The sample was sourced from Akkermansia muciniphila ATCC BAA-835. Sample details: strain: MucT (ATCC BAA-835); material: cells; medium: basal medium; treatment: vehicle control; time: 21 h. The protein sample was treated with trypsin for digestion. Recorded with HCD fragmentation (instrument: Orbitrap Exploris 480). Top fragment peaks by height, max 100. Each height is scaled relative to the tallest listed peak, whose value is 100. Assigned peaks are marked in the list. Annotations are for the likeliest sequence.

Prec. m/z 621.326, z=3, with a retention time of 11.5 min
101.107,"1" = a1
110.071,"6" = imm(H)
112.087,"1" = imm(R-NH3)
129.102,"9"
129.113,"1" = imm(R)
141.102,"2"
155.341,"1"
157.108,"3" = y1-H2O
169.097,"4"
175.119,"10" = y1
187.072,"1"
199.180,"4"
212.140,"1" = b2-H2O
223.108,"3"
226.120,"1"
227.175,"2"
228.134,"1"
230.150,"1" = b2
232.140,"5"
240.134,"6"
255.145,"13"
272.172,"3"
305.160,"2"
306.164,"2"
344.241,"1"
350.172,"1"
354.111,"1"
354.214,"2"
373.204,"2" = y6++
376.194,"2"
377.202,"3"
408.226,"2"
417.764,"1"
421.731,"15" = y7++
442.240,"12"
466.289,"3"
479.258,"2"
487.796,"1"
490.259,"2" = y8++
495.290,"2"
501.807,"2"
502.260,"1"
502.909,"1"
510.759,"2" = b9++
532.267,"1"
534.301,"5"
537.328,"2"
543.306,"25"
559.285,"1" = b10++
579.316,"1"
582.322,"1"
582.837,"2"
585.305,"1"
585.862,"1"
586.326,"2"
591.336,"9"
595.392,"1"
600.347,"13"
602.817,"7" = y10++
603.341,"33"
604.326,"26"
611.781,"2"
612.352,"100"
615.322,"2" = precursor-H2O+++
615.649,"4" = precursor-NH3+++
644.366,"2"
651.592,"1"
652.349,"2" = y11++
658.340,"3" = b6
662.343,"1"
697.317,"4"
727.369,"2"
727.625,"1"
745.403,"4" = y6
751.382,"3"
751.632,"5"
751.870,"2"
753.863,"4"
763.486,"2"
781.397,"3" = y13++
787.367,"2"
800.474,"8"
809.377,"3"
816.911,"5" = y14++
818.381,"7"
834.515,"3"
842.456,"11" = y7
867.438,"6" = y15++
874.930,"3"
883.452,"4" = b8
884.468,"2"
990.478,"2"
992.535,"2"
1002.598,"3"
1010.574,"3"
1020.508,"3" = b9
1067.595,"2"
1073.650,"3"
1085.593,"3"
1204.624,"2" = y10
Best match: KTAEEVPQHPPVKMDR, 99%
Elemental formula: C80H132N24O25S | Explained intensity: 21% | Cleavages seen: 9 of 15 | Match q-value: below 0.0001 | Order not shown by the fragments: P7-Q8, P11-D15